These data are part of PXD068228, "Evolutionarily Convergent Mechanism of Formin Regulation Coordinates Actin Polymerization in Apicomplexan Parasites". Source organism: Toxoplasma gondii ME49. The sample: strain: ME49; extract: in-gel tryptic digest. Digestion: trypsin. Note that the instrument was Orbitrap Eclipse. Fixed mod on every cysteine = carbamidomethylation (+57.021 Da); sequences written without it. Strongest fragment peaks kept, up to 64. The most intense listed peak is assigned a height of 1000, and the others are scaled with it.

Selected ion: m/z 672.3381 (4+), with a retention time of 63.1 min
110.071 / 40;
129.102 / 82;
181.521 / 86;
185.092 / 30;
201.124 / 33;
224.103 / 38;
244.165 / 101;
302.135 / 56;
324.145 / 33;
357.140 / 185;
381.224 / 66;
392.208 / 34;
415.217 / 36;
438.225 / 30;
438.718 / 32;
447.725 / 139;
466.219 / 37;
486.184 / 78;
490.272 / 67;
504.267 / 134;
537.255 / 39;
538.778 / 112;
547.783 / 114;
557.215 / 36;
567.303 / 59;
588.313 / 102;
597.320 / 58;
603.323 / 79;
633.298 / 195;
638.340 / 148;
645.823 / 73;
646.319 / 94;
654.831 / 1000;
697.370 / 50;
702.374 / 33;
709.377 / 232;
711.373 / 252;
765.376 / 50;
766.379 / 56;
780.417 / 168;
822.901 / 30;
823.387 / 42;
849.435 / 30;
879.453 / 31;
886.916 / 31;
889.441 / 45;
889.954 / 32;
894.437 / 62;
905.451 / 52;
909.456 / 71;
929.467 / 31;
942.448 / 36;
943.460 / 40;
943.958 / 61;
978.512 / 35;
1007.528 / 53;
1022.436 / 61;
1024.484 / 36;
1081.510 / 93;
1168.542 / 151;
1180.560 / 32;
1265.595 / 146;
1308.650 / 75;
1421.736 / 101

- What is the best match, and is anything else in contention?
  KGALGDHSQISVDIPSGDEAAAWHPK (prob. 99%)

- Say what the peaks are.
  110.071 H immonium, 129.102 y1-H2O, 185.092 internal-PS, 201.124 internal-IS, 244.165 y2, 302.135 internal-SVD, 324.145 internal-WH, 357.140 internal-PSGD, 381.224 y3, 415.217 internal-ISVD, 438.718 b9-H2O^2+, 447.725 b9^2+, 466.219 internal-AAWH, 486.184 internal-PSGDE, 504.267 b10^2+, 538.778 b11-H2O^2+, 547.783 b11^2+, 567.303 y4, 588.313 b12-H2O^2+, 597.320 b12^2+, 633.298 y12^2+, 638.340 y5, 645.823 b13-H2O^2+, 646.319 b13-NH3^2+, 654.831 b13^2+, 709.377 y6, 711.373 b14^2+, 766.379 b8, 780.417 y7, 889.441 b18^2+, 894.437 b9, 909.456 y8, 1007.528 b10, 1024.484 y9, 1081.510 y10, 1168.542 y11, 1265.595 y12, 1308.650 b13, 1421.736 b14

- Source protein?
  Uncharacterized protein (TGME49_250820, A0A125YIE5), residues 334 to 359.

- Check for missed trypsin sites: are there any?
  1 altogether: after K1.

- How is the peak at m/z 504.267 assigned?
  m/z 504.267 is labelled b10^2+, which refers to the first 10 residues (KGALGDHSQI), charge 2+.

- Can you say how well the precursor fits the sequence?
  The calculated m/z equals 672.3359; accordingly, the error equals +3.2 ppm.